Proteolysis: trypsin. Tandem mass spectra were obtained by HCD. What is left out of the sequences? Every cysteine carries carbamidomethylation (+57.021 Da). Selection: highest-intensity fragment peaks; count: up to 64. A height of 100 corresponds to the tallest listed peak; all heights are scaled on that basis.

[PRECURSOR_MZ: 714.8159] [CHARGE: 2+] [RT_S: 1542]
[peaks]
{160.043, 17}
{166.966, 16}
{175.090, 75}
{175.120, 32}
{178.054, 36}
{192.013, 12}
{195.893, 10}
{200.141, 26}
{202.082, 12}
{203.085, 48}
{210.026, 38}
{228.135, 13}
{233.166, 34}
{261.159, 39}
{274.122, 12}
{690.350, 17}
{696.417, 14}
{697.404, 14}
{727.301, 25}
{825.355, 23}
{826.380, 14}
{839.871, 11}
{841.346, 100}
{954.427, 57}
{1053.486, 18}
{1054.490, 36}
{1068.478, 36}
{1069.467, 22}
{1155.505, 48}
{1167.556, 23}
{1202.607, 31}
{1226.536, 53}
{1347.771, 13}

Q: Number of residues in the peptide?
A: A total of 12 residues.

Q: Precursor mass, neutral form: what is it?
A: The value is 1427.617 Da, the product of (m/z − 1.00728) and 2.

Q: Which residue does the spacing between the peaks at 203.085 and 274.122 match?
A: For a gap of 71.037, the match is alanine (A), with residue mass 71.037.

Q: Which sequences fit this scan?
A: AMASNINCNFMR
Confidence in the match: firm
Lower-ranked matches: none found

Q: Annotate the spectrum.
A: 175.120 y1, 727.301 y5, 841.346 y6, 954.427 y7, 1068.478 y8, 1155.505 y9, 1226.536 y10, 203.085 b2, 274.122 b3, 175.090 a2, 200.141 internal NI-CO, 202.082 internal SN, 228.135 internal NI

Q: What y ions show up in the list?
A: y1, y5, y6, y7, y8, y9 and y10.

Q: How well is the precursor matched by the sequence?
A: The calculated m/z comes out at 714.8127, for an error of +4.5 ppm.